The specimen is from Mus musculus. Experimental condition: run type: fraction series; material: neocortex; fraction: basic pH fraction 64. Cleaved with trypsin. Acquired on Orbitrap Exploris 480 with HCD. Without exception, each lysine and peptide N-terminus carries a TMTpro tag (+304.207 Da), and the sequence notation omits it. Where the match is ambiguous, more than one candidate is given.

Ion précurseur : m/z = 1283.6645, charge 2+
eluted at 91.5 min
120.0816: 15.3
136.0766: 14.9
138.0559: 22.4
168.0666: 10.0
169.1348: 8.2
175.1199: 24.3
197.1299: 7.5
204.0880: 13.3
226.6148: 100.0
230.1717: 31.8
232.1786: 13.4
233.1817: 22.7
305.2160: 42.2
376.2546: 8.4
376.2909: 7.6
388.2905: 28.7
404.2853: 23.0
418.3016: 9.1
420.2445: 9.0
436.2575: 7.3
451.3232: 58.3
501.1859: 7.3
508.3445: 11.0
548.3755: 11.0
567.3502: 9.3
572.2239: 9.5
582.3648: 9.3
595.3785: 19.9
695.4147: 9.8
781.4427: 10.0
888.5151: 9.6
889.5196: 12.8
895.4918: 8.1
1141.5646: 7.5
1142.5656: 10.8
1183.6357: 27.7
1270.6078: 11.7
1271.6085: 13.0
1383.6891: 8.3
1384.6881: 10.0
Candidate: VYQAEMDELPSAFADGSK
Reliability: 99%
Elemental formula: C101[13C]14H178N22[15N]4O37S | Matched intensity: 43% | Bond coverage: 10 of 17 | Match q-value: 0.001 | Protein: Repulsive guidance molecule A (Rgma, Q6PCX7) | Order not shown by the fragments: A4-E5, M6-D7, P10-F13, A14-D15, G16-S17
Peak assignments: 451.3232 y1 | 595.3785 y3 | 781.4427 y5 | 1183.6357 y9 | 404.2853 b1 | 567.3502 b2 | 695.4147 b3 | 895.4918 b5 | 1141.5646 b7 | 1270.6078 b8 | 1383.6891 b9 | 376.2909 a1 | 120.0816 imm. F | 136.0766 imm. Y | 305.2160 cleaved tag | 1271.6085 b8 isotope | 1384.6881 b9 isotope